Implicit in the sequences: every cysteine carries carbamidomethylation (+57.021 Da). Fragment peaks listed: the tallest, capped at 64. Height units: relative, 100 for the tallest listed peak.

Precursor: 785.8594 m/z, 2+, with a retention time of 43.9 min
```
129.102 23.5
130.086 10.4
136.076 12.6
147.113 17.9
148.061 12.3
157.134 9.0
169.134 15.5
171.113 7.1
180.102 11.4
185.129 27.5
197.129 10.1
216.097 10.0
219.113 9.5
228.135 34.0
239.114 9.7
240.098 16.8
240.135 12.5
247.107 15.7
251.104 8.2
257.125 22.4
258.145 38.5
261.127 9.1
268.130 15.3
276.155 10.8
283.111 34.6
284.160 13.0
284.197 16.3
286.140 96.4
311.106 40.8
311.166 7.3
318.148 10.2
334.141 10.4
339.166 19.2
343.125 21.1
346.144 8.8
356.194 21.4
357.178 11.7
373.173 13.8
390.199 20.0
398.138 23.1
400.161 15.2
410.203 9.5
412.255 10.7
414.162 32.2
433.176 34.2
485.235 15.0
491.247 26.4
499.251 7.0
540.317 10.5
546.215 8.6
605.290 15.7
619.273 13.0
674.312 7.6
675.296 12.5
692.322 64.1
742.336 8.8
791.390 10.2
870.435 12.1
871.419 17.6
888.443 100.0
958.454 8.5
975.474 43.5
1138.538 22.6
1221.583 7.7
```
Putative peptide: N[+0.9840]GIM[+15.9949]YSPVSNTNEK
Est. probability: 98%
Calculated monoisotopic mass: 1569.6981 Da | Precursor error: +3.9 ppm | Intensity explained: 67% | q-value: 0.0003 | Order taken from the database: N1-I3
Assignments: 129.102 y1-H2O, 130.086 y1-NH3, 136.076 Y immonium, 147.113 y1, 169.134 int. PV-CO, 171.113 int. GI, 197.129 int. PV, 216.097 int. NT, 251.104 int. YS, 258.145 a3, 261.127 int. IM[+15.9949], 268.130 b3-H2O, 276.155 y2, 283.111 int. M[+15.9949]Y-CO, 284.160 int. SPV, 286.140 b3, 311.106 int. M[+15.9949]Y, 318.148 int. GIM[+15.9949], 373.173 y3-NH3, 390.199 y3, 398.138 int. M[+15.9949]YS, 433.176 b4, 491.247 y4, 499.251 int. PVSNT, 605.290 y5, 619.273 b6-CH4SO, 674.312 y6-H2O, 675.296 y6-NH3, 692.322 y6, 791.390 y7, 870.435 y8-H2O, 871.419 y8-NH3, 888.443 y8, 958.454 y9-NH3, 975.474 y9, 1138.538 y10, 1221.583 y11-CH4SO

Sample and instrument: The protease here was trypsin. The instrument was Q Exactive, and the fragmentation method was HCD.